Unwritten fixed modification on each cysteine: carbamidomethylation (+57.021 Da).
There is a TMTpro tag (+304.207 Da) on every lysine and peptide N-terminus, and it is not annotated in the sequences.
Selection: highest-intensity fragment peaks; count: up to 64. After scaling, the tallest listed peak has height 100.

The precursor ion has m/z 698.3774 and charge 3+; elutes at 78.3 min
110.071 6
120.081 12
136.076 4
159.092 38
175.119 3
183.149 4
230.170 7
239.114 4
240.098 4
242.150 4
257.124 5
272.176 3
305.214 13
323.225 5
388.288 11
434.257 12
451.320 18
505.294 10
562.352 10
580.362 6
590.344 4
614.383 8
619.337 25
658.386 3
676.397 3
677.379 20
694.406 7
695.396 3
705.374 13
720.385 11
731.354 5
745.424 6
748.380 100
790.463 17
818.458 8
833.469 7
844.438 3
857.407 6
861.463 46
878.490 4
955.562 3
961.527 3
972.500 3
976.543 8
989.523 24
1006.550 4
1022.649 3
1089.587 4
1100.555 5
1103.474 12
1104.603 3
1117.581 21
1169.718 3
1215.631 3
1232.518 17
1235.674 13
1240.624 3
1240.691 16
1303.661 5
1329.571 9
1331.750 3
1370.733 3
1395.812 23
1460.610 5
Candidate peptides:
1. EANELQQWIN[Ammonia-loss]EK (outside chance, 35%)
Ion assignments: 451.320 -> y1; 580.362 -> y2; 677.379 -> y3; 790.463 -> y4; 976.543 -> y5; 1104.603 -> y6; 434.257 -> b1; 505.294 -> b2; 619.337 -> b3; 748.380 -> b4; 861.463 -> b5; 989.523 -> b6; 1117.581 -> b7; 1303.661 -> b8; 562.352 -> y2-H2O; 1215.631 -> y7-NH3; 731.354 -> b4-NH3; 844.438 -> b5-NH3; 972.500 -> b6-NH3; 1100.555 -> b7-NH3; 720.385 -> a4; 833.469 -> a5; 961.527 -> a6; 1089.587 -> a7; 242.150 -> int LQ; 257.124 -> int QQ; 159.092 -> imm. W; 305.214 -> intact tag

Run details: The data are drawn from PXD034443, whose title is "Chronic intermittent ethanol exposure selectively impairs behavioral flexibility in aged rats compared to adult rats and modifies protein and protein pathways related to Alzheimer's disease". The sample analysed here came from Rattus norvegicus. Proteolytic enzyme: trypsin. Recorded on Q Exactive HF.